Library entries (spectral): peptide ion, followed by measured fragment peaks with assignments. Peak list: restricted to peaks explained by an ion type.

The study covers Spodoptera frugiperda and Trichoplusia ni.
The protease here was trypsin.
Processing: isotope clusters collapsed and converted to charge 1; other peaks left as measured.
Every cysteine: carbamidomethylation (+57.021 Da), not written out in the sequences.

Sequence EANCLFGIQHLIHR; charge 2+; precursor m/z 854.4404
{"mz": 175.119, "i": 17} y1
{"mz": 183.077, "i": 5} b2-H2O
{"mz": 274.123, "i": 3} internal-CL
{"mz": 275.082, "i": 5} internal-NC
{"mz": 297.122, "i": 9} b3-H2O
{"mz": 312.179, "i": 17} y2
{"mz": 315.130, "i": 7} b3
{"mz": 425.264, "i": 13} y3
{"mz": 538.342, "i": 5} y4
{"mz": 570.237, "i": 5} b5-H2O
{"mz": 675.407, "i": 19} y5
{"mz": 786.445, "i": 5} y6-NH3
{"mz": 803.468, "i": 29} y6
{"mz": 973.572, "i": 75} y8
{"mz": 1103.624, "i": 4} y9-NH3
{"mz": 1120.638, "i": 100} y9
{"mz": 1233.721, "i": 15} y10
{"mz": 1393.764, "i": 13} y11
Chance of being right: 99%

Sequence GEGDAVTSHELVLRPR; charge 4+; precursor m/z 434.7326
{"mz": 145.060, "i": 1} internal-GD-CO
{"mz": 159.077, "i": 17} a2
{"mz": 173.056, "i": 2} internal-GD
{"mz": 175.119, "i": 3} y1
{"mz": 187.071, "i": 9} b2
{"mz": 244.094, "i": 11} b3
{"mz": 272.171, "i": 2} y2
{"mz": 326.146, "i": 1} internal-TSH
{"mz": 369.557, "i": 1} y9+++
{"mz": 377.255, "i": 3} y6++
{"mz": 501.799, "i": 1} y8-NH3++
{"mz": 541.355, "i": 1} y4
{"mz": 544.819, "i": 1} y9-H2O++
{"mz": 753.499, "i": 2} y6
{"mz": 865.533, "i": 1} y7-NH3
{"mz": 868.453, "i": 3} parent++
{"mz": 882.550, "i": 7} y7
{"mz": 1019.609, "i": 24} y8
{"mz": 1106.646, "i": 24} y9
{"mz": 1189.672, "i": 11} y10-H2O
{"mz": 1207.692, "i": 100} y10
{"mz": 1306.757, "i": 24} y11
{"mz": 1377.800, "i": 11} y12
Chance of being right: 99%